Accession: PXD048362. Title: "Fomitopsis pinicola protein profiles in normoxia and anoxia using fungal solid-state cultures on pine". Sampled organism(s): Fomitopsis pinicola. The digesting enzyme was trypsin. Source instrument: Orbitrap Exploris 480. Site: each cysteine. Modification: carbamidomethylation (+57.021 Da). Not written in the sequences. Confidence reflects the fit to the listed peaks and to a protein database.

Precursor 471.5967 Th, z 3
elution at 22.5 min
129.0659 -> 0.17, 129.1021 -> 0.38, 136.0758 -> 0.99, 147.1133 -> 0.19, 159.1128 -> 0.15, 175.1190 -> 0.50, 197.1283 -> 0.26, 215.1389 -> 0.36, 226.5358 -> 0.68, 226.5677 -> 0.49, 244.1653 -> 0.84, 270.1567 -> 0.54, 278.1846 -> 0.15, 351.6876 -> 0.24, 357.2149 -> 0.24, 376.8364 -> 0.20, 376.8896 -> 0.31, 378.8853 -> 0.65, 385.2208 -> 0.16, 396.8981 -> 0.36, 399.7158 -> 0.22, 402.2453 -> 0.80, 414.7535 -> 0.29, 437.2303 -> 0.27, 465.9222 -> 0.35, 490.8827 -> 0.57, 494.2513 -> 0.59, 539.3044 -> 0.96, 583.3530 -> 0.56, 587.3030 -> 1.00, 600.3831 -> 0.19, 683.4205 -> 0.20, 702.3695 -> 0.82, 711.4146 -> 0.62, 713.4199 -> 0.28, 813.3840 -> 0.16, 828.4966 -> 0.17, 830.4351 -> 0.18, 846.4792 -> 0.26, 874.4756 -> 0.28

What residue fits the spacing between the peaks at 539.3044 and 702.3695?
The peaks are 163.0651 apart, matching tyrosine (Y) with residue mass 163.0633.

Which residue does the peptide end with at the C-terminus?
R, arginine.

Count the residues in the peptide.
A total of 11 residues.

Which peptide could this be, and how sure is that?
* IRAELQYHNIR, probability 99%

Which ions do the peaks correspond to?
mz,ion
136.0758,imm Y
175.1190,y_1
270.1567,y_4²⁺
351.6876,y_5²⁺
385.2208,y_3-NH3
402.2453,y_3
465.9222,precursor-NH3³⁺
539.3044,y_4
583.3530,b_5
683.4205,a_6
702.3695,y_5
711.4146,b_6
830.4351,y_6
846.4792,a_7
874.4756,b_7

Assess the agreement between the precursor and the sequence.
Since the calculated m/z is 471.5968, the error works out to -0.1 ppm.

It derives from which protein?
Septin-type G domain-containing protein (FOMPIDRAFT_1024398, S8FL02, Fomitopsis schrenkii), residues 199 to 209.

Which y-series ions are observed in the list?
y1, y3, y4, y5 and y6.